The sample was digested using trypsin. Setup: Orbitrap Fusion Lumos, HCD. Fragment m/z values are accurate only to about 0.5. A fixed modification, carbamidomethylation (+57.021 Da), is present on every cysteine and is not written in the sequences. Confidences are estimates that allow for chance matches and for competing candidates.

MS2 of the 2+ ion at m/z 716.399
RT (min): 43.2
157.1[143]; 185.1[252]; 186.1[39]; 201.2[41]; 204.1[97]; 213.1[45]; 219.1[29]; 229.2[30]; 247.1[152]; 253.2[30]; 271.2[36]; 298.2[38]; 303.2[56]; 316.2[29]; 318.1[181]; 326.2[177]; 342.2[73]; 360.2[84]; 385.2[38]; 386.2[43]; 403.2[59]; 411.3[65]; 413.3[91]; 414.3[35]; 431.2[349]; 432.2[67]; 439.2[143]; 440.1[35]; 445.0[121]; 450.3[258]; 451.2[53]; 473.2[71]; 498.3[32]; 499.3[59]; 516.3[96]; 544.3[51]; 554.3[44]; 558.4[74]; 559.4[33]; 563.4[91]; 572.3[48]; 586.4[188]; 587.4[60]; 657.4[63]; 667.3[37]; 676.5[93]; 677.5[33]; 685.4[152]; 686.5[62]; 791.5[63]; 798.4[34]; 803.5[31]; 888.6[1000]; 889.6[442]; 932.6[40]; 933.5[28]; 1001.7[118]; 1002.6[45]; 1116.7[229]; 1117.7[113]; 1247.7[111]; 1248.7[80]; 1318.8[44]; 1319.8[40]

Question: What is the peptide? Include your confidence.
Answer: LAMDIPDIIFVGK
Est. probability: 0.99

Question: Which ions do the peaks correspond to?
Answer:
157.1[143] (a2); 185.1[252] (b2); 186.1[39] (unassigned); 201.2[41] (unassigned); 204.1[97] (y2); 213.1[45] (unassigned); 219.1[29] (unassigned); 229.2[30] (unassigned); 247.1[152] (unassigned); 253.2[30] (unassigned); 271.2[36] (unassigned); 298.2[38] (b3-H2O); 303.2[56] (y3); 316.2[29] (b3); 318.1[181] (unassigned); 326.2[177] (unassigned); 342.2[73] (unassigned); 360.2[84] (unassigned); 385.2[38] (unassigned); 386.2[43] (unassigned); 403.2[59] (a4); 411.3[65] (unassigned); 413.3[91] (b4-H2O); 414.3[35] (b4-H2O+i); 431.2[349] (b4); 432.2[67] (unassigned); 439.2[143] (unassigned); 440.1[35] (unassigned); 445.0[121] (y8(2+)); 450.3[258] (y4); 451.2[53] (y4+i); 473.2[71] (unassigned); 498.3[32] (unassigned); 499.3[59] (unassigned); 516.3[96] (a5); 544.3[51] (b5); 554.3[44] (unassigned); 558.4[74] (unassigned); 559.4[33] (unassigned); 563.4[91] (y5); 572.3[48] (unassigned); 586.4[188] (unassigned); 587.4[60] (unassigned); 657.4[63] (unassigned); 667.3[37] (unassigned); 676.5[93] (y6); 677.5[33] (y6+i); 685.4[152] (unassigned); 686.5[62] (unassigned); 791.5[63] (y7); 798.4[34] (unassigned); 803.5[31] (unassigned); 888.6[1000] (y8); 889.6[442] (y8+i); 932.6[40] (unassigned); 933.5[28] (unassigned); 1001.7[118] (y9); 1002.6[45] (y9+i); 1116.7[229] (y10); 1117.7[113] (y10+i); 1247.7[111] (y11); 1248.7[80] (y11+i); 1318.8[44] (y12); 1319.8[40] (y12+i)

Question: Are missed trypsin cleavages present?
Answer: The peptide contains none.